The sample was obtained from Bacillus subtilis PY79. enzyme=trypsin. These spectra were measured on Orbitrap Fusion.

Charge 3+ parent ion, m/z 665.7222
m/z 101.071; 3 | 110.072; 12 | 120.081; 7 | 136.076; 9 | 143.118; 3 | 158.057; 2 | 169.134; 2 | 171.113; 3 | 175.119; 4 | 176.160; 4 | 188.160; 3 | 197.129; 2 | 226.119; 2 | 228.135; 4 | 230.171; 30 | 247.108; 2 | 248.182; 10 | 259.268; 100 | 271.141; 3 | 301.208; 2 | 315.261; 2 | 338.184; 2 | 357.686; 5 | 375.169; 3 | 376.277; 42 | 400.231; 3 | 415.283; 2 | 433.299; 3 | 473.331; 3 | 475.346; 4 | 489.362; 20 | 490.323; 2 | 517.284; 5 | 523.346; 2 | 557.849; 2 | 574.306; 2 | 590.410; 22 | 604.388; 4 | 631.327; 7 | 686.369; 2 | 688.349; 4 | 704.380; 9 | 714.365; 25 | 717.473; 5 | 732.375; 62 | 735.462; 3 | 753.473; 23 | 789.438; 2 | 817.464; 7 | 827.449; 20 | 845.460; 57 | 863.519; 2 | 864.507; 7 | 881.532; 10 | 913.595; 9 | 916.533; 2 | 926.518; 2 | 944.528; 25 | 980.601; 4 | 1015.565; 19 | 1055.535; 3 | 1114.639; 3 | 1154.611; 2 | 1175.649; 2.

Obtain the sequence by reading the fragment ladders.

With m/z 665.7222 and charge 3+, the precursor has a neutral mass of 1994.145 Da.

y series | from C-terminus | start H2O + H+ (19.018):
y1 376.277: +357.259 = K(+229.16)
y2 489.362: +113.085 = L/I
y3 590.410: +101.048 = T
y4 753.473: +163.063 = Y
y5 881.532: +128.059 = Q
y6 980.601: +99.069 = V
What is left from the last y ion to MH+: 1014.55 = a gap, not read here

Start at 1.007 (a proton) and follow the b series from the N-terminus:
b1 301.208: +300.201 = A with the terminal +229.16
b3 517.284: +216.076 = possibly D + T, or E + S (order not shown)
b4 574.306: +57.022 = G
b5 631.327: +57.021 = G
b6 732.375: +101.048 = T
b7 845.460: +113.085 = L/I
b8 944.528: +99.068 = V
b9 1015.565: +71.037 = A
b10 1114.639: +99.074 = V

The steps fix [TMT6plex]-A{216.076}GGTLVAVQYTLK[TMT6plex], where a mass stands for residues that they leave open. Each L may be isoleucine.

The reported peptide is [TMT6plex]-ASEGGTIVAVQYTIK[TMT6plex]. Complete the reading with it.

The gap of 216.076 is SE, calculated 216.075.
Whole peptide: calculated 1994.145 Da, measured 1994.145.

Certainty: very strong
Identified fragments: 101.071 (immonium Q), 136.076 (immonium Y), 143.118 (internal-VA-28), 171.113 (internal-VA), 228.135 (internal-VQ), 230.171 (cleaved tag), 301.208 (b1), 376.277 (y1), 489.362 (y2), 517.284 (b3), 574.306 (b4), 590.410 (y3), 631.327 (b5), 704.380 (a6), 714.365 (b6-18), 732.375 (b6), 735.462 (y4-18), 753.473 (y4), 817.464 (a7), 827.449 (b7-18), 845.460 (b7), 863.519 (y5-18), 864.507 (y5-17), 881.532 (y5), 916.533 (a8), 926.518 (b8-18), 944.528 (b8), 980.601 (y6), 1015.565 (b9), 1114.639 (b10)